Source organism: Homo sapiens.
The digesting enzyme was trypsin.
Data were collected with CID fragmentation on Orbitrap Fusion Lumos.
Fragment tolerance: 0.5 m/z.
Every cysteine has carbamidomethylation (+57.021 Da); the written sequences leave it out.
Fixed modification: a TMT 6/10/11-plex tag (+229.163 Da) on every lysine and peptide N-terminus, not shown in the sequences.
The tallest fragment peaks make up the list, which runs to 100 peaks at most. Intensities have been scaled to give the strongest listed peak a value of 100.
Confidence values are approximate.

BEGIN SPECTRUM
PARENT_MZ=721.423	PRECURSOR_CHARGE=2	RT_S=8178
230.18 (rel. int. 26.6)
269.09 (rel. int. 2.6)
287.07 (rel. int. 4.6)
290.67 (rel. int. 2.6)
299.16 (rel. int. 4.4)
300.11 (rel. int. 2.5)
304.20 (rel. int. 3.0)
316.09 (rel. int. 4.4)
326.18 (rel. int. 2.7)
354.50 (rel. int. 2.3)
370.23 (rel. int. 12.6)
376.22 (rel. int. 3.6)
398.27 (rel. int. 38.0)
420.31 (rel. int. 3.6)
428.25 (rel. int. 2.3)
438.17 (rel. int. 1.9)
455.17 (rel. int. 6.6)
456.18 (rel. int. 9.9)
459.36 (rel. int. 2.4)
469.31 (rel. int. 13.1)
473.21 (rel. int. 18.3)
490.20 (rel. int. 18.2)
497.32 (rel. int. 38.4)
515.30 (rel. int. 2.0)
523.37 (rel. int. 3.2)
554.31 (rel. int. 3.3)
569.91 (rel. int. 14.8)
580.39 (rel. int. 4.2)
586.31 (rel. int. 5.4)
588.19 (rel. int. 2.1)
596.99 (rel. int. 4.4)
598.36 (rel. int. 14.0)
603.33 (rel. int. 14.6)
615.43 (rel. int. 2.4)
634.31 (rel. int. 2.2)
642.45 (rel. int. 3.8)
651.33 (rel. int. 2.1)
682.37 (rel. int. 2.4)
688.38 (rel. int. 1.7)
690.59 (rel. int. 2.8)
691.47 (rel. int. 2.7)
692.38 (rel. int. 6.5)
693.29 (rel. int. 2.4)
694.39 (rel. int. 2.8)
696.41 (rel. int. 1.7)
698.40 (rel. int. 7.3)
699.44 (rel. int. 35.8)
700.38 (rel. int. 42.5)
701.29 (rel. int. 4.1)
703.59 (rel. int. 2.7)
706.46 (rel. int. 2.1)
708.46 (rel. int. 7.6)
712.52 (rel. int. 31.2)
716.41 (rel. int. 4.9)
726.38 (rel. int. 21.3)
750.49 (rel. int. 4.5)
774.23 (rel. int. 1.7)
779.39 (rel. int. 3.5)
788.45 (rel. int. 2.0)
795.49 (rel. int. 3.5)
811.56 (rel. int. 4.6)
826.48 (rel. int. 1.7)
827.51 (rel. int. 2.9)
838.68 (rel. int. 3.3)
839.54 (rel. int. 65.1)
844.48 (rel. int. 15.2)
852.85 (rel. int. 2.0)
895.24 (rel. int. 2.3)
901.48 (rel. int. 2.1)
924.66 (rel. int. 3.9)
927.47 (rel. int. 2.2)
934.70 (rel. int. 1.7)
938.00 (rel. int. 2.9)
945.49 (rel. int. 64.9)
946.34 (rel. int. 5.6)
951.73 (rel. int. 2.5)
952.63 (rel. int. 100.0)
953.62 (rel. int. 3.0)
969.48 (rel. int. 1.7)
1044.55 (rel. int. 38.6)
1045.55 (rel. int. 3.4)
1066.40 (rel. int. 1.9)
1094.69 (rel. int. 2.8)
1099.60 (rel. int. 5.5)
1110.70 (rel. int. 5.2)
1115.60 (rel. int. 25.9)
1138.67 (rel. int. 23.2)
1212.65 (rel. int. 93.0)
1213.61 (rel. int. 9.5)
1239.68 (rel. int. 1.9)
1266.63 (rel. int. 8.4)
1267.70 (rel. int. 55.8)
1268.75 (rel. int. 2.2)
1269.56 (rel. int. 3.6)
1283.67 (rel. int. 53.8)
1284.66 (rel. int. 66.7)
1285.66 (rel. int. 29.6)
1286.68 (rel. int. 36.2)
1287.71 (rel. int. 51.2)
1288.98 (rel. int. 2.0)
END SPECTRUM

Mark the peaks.
ion	m/z
b(7)	952.63
b(6)	839.54
y(7)	945.49
b(9)	1267.70
y(8)	1044.55
b(3)	497.32
b(2)	398.27
precursor-H2O 2+	712.52
y(9)	1115.60
b(8)	1138.67
b(5)	726.38
y(3)-NH3 or y(7) 2+	473.21
y(3)	490.20
y(6)	844.48
y(4)	603.33
b(4)	598.36
a(3)	469.31
a(2)	370.23
b(5)-H2O	708.46
y(7) isotope	946.34
y(4)-NH3	586.31
a(8)	1110.70
y(5)	716.41
a(1)	299.16
b(4)-H2O	580.39
y(8) isotope	1045.55
y(2)	304.20
b(7) isotope	953.62
y(6)-NH3	827.51
y(7)-H2O	927.47
b(9) isotope	1268.75
y(6)-H2O	826.48

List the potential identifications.
PAVTQLLWER (confidence 0.99)

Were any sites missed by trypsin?
The peptide contains none.

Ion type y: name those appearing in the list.
y2, y3, y4, y5, y6, y7, y8 and y9.

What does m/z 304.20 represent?
Identity of m/z 304.20: y(2) - the last 2 residues (ER), charge 1+.

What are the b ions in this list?
b2, b3, b4, b5, b6, b7, b8 and b9.